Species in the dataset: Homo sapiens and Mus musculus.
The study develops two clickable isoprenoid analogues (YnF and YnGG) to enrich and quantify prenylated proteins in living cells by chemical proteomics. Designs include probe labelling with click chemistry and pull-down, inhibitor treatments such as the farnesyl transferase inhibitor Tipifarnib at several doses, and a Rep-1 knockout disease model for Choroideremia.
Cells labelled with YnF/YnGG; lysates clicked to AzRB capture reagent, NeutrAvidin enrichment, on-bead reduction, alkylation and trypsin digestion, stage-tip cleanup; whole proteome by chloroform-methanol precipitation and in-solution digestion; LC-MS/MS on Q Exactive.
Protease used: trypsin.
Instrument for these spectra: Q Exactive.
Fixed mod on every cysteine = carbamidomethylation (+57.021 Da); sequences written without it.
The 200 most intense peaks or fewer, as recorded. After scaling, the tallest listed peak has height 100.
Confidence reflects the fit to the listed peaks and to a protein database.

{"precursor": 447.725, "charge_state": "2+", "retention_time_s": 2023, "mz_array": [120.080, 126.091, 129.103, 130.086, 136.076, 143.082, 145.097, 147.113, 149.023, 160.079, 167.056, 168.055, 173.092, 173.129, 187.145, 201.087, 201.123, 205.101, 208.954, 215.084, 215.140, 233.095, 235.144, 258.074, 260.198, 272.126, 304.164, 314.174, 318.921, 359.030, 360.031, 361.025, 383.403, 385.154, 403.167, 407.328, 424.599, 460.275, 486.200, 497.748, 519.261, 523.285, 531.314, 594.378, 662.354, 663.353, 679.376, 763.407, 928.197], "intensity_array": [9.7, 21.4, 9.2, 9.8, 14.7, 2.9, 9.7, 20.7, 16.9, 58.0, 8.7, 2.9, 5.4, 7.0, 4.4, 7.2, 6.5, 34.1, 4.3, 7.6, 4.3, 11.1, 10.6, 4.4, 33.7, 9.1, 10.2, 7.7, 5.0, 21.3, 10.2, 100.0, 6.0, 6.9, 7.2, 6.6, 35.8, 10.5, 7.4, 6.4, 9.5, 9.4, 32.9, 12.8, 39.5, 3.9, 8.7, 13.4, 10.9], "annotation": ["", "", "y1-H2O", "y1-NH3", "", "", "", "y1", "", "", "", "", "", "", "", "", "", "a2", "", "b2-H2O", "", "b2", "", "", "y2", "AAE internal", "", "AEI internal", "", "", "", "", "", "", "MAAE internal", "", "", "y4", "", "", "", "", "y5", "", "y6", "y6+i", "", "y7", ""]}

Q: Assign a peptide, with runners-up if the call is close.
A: MTMAAEIK (99%)